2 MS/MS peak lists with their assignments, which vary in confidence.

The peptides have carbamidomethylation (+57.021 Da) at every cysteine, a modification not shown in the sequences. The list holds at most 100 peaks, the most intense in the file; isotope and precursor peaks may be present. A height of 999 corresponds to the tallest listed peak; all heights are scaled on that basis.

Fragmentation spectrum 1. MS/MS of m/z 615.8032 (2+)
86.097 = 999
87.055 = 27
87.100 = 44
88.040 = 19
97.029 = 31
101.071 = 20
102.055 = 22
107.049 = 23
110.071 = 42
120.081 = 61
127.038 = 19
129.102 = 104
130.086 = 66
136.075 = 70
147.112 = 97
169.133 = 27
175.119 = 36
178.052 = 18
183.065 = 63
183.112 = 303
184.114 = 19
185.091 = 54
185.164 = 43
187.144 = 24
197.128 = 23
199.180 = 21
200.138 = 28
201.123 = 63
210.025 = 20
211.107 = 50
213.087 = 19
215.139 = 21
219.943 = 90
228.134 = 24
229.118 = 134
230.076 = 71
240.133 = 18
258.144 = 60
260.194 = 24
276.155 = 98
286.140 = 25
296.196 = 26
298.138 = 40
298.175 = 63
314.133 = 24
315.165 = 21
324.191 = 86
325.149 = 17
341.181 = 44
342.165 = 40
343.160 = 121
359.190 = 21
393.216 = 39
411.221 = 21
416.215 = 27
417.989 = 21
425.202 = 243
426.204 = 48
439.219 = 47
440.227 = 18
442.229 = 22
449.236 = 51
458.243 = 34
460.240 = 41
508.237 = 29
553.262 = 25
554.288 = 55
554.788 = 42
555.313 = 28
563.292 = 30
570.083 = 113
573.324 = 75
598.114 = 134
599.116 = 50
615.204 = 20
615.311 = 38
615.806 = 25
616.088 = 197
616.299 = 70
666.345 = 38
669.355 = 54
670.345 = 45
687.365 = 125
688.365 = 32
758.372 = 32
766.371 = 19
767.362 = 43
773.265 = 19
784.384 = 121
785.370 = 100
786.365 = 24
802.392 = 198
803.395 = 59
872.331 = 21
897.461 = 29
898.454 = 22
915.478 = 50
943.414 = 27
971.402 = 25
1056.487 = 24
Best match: no confident match

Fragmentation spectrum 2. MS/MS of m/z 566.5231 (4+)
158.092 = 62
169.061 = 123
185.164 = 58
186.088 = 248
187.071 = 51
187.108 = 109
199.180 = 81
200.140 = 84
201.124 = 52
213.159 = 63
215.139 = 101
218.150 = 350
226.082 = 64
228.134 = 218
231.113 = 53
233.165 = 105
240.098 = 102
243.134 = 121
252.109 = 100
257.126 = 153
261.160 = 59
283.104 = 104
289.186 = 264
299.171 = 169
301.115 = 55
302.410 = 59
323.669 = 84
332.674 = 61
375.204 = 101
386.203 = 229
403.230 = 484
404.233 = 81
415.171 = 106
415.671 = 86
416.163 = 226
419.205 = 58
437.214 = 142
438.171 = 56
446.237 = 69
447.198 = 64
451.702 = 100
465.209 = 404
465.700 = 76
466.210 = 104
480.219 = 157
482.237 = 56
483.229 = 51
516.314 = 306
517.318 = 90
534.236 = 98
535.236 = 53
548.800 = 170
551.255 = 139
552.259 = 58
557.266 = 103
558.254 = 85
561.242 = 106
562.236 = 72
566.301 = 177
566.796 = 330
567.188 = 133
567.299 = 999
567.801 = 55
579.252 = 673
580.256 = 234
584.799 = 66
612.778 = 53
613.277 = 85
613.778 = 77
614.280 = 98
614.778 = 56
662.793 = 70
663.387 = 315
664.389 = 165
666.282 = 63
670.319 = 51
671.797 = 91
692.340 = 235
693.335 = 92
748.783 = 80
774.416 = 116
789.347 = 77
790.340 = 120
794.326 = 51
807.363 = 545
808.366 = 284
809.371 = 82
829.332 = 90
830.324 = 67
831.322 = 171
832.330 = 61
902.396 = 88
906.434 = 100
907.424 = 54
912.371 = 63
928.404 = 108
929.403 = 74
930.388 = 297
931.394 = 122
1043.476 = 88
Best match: LGEHNIEVLEGNEQFINAAK plus a calcium ion in place of two protons (+37.947 Da), site not determined [strong, 90%]
Interpreted peaks: y2-H2O at 200.140; y2-NH3 at 201.124; y2 at 218.150; internal-NAA at 257.126; internal-EGN-H2O at 283.104; y3 at 289.186; internal-INA at 299.171; internal-EGN at 301.115; b6-H2O 2+ at 323.669; b6 2+ at 332.674; internal-FIN at 375.204; y4-NH3 at 386.203; y4 at 403.230; y4 13C at 404.233; b7 2+ at 416.163; b4-H2O at 419.205; b4 at 437.214; internal-GEHN at 438.171; internal-FINA at 446.237; b8 2+ at 465.700; y5 at 516.314; y5 13C at 517.318; b5-NH3 at 534.236; b5-NH3 13C at 535.236; b5 at 551.255; b5 13C at 552.259; y6 at 663.387; y6 13C at 664.389; y7-NH3 at 774.416; b7 at 831.322; b7 13C at 832.330; a8 at 902.396; b8-H2O at 912.371; b8 at 930.388; b8 13C at 931.394; b9 at 1043.476

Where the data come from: Digestion protease: trypsin. The instrument was Q Exactive HF, and the fragmentation method was HCD.